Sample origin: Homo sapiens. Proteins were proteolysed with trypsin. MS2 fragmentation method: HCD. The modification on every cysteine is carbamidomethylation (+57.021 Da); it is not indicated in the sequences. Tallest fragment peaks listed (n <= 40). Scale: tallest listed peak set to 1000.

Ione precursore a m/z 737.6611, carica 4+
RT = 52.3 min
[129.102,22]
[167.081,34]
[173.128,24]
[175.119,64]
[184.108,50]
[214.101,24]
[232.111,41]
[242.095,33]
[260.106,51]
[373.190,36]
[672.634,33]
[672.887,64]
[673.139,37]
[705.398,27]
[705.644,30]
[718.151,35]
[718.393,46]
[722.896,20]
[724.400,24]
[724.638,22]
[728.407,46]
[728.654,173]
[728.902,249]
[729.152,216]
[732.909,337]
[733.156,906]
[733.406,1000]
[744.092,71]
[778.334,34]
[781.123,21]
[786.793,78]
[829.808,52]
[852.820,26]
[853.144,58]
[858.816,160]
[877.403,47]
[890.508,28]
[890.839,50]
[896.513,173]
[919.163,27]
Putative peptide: QMLSEKTNLSLLRISNWFINARRR at M+1
Match confidence: very likely
Close rivals: none close
Bonds covered: 7 of 23
Protein's organism: Homo sapiens
Measured neutral mass: 2946.615 Da (M+1 peak)
Assignments:
| m/z | ion |
|---|---|
| 175.12 | y1 |
| 744.09 | y18³⁺ |
| 786.79 | y19³⁺ |
| 829.81 | y20³⁺ |
| 858.82 | y21³⁺ |
| 896.51 | y22³⁺ |
| 672.63 | y22⁴⁺ |
| 705.40 | y23⁴⁺ |
| 260.11 | b2 |
| 373.19 | b3 |
| 242.10 | b2-H2O |
| 232.11 | a2 |
| 732.91 | prec-H2O⁴⁺ |
| 733.16 | prec-NH3⁴⁺ |
| 672.89 | y22⁴⁺ M+1 |
| 673.14 | y22⁴⁺ M+2 |
| 705.64 | y23⁴⁺ M+1 |
| 733.41 | prec-NH3⁴⁺ M+1 |